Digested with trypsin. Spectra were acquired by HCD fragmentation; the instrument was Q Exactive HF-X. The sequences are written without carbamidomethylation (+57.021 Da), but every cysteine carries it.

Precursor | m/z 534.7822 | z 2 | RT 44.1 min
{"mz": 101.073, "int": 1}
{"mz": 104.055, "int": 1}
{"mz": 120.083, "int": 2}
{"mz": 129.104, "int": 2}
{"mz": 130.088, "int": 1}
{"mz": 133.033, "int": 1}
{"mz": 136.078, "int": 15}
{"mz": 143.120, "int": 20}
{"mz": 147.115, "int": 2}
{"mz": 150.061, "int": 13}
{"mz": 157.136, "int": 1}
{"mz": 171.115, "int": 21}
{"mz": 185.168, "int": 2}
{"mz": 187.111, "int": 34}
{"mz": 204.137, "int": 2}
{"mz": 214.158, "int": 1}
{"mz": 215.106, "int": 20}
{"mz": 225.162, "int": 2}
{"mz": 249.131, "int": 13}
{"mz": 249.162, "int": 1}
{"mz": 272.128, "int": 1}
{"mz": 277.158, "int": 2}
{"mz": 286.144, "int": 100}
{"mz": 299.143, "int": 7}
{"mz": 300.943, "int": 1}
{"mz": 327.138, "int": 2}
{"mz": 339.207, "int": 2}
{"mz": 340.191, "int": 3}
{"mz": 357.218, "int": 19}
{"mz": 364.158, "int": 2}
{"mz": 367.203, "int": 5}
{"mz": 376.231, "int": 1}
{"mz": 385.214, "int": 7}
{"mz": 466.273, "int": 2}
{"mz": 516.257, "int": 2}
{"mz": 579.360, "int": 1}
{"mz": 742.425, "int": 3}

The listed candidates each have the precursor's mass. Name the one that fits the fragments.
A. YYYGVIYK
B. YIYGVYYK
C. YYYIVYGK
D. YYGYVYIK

C

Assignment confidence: 99%
Ions assigned: 187.111 [y2-NH3], 136.078 [Y immonium], 299.143 [a2], 367.203 [y3], 742.425 [y6], 466.273 [y4], 129.104 [y1-H2O], 147.115 [y1], 327.138 [b2], 204.137 [y2], 376.231 [internal-YIV], 579.360 [y5], 130.088 [y1-NH3]